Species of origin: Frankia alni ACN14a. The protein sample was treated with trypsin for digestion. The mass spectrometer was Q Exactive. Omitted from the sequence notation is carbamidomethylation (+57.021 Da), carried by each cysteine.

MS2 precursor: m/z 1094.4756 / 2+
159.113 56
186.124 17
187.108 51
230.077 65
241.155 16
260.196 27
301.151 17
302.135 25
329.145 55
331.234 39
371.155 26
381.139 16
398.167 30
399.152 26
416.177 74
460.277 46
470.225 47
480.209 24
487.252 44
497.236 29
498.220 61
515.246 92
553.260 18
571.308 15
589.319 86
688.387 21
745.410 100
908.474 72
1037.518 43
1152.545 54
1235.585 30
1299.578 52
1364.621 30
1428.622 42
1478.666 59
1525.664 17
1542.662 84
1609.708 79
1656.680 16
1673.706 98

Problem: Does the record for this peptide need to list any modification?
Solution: Affirmative: oxidation on M9.

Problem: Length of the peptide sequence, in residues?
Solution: The peptide has 19 residues.

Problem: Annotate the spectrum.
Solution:
159.113 a2
187.108 b2
230.077 int(DN)
260.196 y2
302.135 b3
329.145 int(VDN)
331.234 y3
398.167 b4-18
399.152 b4-17
416.177 b4
460.277 y4
487.252 a5
497.236 b5-18
498.220 b5-17
515.246 b5
571.308 y5-18
589.319 y5
688.387 y6
745.410 y7
908.474 y8
1037.518 y9
1152.545 y10
1235.585 y11-64
1299.578 y11
1364.621 y12-64
1428.622 y12
1478.666 y13-64
1542.662 y13
1609.708 y14-64
1656.680 y14-17
1673.706 y14

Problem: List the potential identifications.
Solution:
#1 SVDNVMNEM(+15.99)DEYGVEEALK, probability 0.99

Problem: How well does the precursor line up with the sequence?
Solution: Theoretical m/z 1094.4747; mass error +0.9 ppm.